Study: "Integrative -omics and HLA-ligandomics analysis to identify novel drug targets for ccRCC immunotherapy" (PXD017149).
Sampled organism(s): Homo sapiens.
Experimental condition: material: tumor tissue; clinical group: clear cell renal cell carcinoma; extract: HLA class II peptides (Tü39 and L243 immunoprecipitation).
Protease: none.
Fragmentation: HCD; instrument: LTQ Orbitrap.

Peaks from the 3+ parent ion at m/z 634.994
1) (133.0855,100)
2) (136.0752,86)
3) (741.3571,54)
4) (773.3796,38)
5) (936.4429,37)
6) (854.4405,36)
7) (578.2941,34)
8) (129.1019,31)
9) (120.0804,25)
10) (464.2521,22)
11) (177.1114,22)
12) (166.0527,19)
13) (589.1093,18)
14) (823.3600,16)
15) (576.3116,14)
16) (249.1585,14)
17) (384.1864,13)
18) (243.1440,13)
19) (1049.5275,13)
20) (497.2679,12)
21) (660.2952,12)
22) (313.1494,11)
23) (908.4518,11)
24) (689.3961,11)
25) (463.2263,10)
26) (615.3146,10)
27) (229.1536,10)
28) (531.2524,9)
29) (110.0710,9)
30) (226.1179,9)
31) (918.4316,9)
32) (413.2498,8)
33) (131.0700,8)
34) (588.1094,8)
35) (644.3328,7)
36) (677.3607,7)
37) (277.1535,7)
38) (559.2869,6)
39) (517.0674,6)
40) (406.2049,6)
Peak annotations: {"136.0752": "imm. Y", "741.3571": "y6", "773.3796": "b7", "936.4429": "b8", "854.4405": "y7", "578.2941": "y5", "120.0804": "imm. F", "464.2521": "y4", "166.0527": "y1", "249.1585": "YI-CO internal", "384.1864": "PSQA internal", "243.1440": "NK internal", "1049.5275": "b9", "497.2679": "b5", "660.2952": "PSQAFE internal", "313.1494": "PSQ internal", "908.4518": "a8", "463.2263": "YNKG internal", "531.2524": "PSQAF internal", "918.4316": "b8-H2O", "413.2498": "NKGI internal", "644.3328": "b6", "677.3607": "y6-CH4SO", "277.1535": "YI internal", "406.2049": "YNK internal"}
Suggested sequence: LPSQAFEYILYNKGIM[+15.9949]
Posterior probability: 99%
Mods: oxidation on M16
Molecular formula: C89H135N19O25S
Intensity explained: 65%
Backbone bonds with an ion: 9 of 15
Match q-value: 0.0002
Protein match: Pro-cathepsin H (CTSH, P09668)
Position in protein: 185-200
Protein's organism: Homo sapiens
Stretches of unproven order: L1-A5, K13-I15